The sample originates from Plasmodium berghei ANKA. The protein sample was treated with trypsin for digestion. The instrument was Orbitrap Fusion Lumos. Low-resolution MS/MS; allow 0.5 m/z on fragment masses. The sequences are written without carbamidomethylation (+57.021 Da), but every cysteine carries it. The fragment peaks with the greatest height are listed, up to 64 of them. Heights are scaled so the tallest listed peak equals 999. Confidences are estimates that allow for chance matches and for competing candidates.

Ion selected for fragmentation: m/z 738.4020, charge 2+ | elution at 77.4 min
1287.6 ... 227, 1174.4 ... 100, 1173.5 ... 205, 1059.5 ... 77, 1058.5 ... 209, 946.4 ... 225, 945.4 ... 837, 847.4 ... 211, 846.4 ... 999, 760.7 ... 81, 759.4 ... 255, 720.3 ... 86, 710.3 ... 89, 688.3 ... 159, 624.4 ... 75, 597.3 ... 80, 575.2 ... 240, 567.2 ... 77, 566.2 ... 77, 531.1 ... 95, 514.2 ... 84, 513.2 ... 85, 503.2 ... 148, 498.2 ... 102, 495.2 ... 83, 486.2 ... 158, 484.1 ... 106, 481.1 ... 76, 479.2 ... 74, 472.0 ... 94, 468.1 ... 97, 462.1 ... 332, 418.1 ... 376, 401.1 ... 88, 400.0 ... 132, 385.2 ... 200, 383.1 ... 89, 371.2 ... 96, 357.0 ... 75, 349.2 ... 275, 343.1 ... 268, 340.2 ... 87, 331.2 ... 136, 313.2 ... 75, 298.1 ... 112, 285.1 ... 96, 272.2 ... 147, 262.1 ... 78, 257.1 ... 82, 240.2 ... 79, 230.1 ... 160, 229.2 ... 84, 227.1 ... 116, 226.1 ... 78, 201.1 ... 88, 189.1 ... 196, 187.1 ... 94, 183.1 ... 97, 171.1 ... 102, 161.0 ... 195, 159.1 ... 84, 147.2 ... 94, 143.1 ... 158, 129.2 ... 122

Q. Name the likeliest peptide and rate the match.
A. STNDLVSALLLSDK
Match probability: 0.99
Competing matches: none

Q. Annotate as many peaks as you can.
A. 147.2 y(1) | 161.0 a(2) | 171.1 b(2)-18 | 189.1 b(2) | 262.1 y(2) | 285.1 b(3)-18 | 349.2 y(3) | 400.0 b(4)-18 | 418.1 b(4) | 462.1 y(4) | 503.2 a(5) | 513.2 b(5)-18 | 531.1 b(5) | 575.2 y(5) | 688.3 y(6) | 759.4 y(7) | 846.4 y(8) | 847.4 y(8) M+1 | 945.4 y(9) | 946.4 y(9) M+1 | 1058.5 y(10) | 1059.5 y(10) M+1 | 1173.5 y(11) | 1174.4 y(11) M+1 | 1287.6 y(12)